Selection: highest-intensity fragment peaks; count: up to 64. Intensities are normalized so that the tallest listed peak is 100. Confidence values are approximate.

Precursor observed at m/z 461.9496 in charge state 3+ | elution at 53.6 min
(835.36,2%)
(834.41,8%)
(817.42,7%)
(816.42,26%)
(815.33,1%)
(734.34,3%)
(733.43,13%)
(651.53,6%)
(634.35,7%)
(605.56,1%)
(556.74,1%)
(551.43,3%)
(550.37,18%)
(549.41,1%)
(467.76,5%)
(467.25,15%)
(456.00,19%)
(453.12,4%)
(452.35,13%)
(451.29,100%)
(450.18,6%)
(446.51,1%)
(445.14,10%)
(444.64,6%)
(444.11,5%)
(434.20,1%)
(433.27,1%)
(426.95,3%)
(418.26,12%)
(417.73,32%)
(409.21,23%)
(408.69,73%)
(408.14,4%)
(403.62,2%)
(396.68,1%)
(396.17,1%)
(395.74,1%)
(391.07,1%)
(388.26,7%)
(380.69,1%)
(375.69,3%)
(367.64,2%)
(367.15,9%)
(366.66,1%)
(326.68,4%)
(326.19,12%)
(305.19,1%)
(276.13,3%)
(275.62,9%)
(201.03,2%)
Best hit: (+304.21)-EAEVTVK(+304.21) (99%)
Modified residues: a TMTpro tag on the N-terminus and a TMTpro tag on K7; Calculated mass: 1382.8266 Da; Share of listed intensity explained: 72%; Bond coverage: 4 of 6; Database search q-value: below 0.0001; Source protein: Trigger factor (tig, A0A291Q7S0); Observed mass: 1382.827 Da; Order not fixed by the main ion series: E1-E3
Assigned peaks: {"y1": 451.29, "y2": 550.37, "y2^2+": 275.62, "y3": 651.53, "y3^2+": 326.19, "y4^2+": 375.69, "b3": 634.35, "b4": 733.43, "b5": 834.41, "b5^2+": 417.73, "b5-H2O": 816.42, "b5-H2O^2+": 408.69, "precursor-H2O^3+": 456.00, "y1 iso1": 452.35, "y2 iso1": 551.43, "b4 iso1": 734.34, "b5-H2O iso1": 817.42, "b5 iso1": 835.36}

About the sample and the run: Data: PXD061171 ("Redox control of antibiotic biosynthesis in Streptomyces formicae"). Material from Streptomyces formicae was analysed. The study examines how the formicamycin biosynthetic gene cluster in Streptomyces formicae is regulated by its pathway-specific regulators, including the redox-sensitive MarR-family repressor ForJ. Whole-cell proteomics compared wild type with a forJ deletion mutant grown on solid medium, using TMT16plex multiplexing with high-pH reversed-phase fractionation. Sample conditions: material: whole-cell biomass; medium: SFM agar; time: 5 days growth. Digestion: trypsin. Instrument: Orbitrap Eclipse, CID. MS2 resolution: low (0.5 m/z tolerance).